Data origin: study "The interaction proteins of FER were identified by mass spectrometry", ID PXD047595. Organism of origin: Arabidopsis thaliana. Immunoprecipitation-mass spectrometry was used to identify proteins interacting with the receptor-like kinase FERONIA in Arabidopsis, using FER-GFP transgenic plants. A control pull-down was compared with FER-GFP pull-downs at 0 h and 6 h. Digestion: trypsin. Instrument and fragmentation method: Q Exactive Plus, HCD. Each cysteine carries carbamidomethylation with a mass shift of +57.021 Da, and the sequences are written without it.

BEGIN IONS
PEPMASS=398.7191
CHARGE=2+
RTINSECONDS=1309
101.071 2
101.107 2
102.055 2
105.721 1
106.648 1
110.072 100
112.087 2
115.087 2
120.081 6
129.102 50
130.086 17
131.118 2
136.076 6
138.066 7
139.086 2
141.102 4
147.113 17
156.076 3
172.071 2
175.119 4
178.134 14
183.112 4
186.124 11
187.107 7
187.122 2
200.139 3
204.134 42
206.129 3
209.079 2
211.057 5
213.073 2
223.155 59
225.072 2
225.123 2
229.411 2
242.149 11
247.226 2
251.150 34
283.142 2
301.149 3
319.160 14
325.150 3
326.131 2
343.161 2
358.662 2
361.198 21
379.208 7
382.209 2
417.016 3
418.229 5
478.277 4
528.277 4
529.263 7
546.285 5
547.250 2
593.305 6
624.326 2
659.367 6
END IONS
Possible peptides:
- HIQVDGK 0.99
Mass error: -0.3 ppm
Matched intensity: 81%
Cleavages seen: 6 of 6
Neutral mass: 795.424 Da
Peaks accounted for: 147.113 -> y1 | 204.134 -> y2 | 319.160 -> y3 | 418.229 -> y4 | 546.285 -> y5 | 659.367 -> y6 | 251.150 -> b2 | 379.208 -> b3 | 478.277 -> b4 | 593.305 -> b5 | 129.102 -> y1-H2O | 130.086 -> y1-NH3 | 186.124 -> y2-H2O | 187.107 -> y2-NH3 | 301.149 -> y3-H2O | 528.277 -> y5-H2O | 529.263 -> y5-NH3 | 361.198 -> b3-H2O | 223.155 -> a2 | 242.149 -> internal-IQ | 343.161 -> internal-QVD | 101.071 -> Q immonium | 101.107 -> K immonium | 110.072 -> H immonium